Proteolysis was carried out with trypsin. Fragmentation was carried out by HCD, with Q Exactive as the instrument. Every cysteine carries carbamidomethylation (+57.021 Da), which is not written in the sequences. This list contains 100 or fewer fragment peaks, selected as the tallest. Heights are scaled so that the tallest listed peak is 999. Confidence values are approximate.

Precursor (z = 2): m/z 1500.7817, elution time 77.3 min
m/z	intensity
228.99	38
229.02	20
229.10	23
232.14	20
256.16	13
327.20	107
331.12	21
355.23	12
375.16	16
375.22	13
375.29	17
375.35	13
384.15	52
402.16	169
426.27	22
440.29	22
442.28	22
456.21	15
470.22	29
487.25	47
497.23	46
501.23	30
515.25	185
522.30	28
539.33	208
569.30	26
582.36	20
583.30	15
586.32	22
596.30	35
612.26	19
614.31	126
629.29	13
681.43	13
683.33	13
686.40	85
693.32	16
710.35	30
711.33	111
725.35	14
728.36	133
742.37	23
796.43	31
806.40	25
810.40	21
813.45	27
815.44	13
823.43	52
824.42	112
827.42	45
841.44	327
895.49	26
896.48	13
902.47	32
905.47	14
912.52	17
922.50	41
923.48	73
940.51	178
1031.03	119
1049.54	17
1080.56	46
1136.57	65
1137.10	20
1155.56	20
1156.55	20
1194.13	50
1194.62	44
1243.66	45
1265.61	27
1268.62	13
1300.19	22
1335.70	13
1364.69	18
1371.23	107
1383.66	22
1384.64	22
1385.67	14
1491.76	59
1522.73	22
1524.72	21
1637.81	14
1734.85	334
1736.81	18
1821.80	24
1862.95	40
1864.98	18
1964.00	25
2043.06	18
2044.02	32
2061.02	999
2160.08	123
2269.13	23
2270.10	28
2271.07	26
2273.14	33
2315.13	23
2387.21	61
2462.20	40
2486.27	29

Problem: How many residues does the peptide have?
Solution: Number of residues: 28.

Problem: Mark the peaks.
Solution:
y2: 232.14
y4: 442.28
y5: 539.33
y6: 686.40
y7: 815.44
y8: 902.47
y9: 1049.54
y10: 1136.57
y11: 1265.61
y12: 1364.69
y13: 1524.72
y14: 1637.81
y15: 1734.85
y16: 1862.95
y17: 1964.00
y18++: 1031.03
y19++: 1080.56
y20++: 1137.10
y21++: 1194.13
y22++: 1243.66
y23++: 1300.19
y25++: 1371.23
b4: 331.12
b5: 402.16
b6: 515.25
b7: 614.31
b8: 728.36
b9: 841.44
b10: 940.51
b18: 1864.98
y5-NH3: 522.30
y14-H2O++: 810.40
y18-NH3: 2044.02
b5-H2O: 384.15
b6-H2O: 497.23
b7-H2O: 596.30
b8-H2O: 710.35
b8-NH3: 711.33
b9-H2O: 823.43
b9-NH3: 824.42
b10-H2O: 922.50
b10-NH3: 923.48
a6: 487.25
a7: 586.32
a9: 813.45
a10: 912.52
precursor-H2O++: 1491.76
int. AAI: 256.16
int. IVN: 327.20
int. AAIV: 355.23
int. VNLV: 426.27
int. IVNL: 440.29

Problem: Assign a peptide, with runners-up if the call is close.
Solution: SGDAAIVNLVPTKPLCVESFSEFPPLGR
Confidence in the match: 99%

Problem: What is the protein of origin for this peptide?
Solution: Elongation factor 1-alpha (PSYICH_LOCUS4170, A0A9P0CKU5), residues 396 to 423.

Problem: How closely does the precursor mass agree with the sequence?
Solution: The theoretical value, m/z 1500.7786, yields a relative error of +2.1 ppm.